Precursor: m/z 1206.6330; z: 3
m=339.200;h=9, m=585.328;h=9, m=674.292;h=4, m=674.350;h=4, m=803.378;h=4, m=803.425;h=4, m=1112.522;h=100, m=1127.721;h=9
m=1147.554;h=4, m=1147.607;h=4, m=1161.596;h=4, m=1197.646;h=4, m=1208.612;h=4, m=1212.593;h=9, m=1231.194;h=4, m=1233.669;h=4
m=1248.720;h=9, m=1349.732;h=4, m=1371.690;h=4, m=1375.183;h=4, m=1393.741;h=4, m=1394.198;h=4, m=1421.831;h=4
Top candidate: VGLDSIPIDPSKVVAIVESTTGDIVPPNTPADEGSK
Posterior probability: 0.60
Competing matches: anything else, probability 0.40
Observed mass: 3616.877 Da
Peaks accounted for:
- b(6), 585.33
- y(11), 1112.52
- b(23)^2+, 1147.61

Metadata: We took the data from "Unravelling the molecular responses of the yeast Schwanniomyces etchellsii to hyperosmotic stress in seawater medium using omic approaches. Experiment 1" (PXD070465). The sample: organism: Schwanniomyces etchellsii; strain: CECT 11406; material: yeast cells. Proteolysis: trypsin. Instrument = TripleTOF 6600+.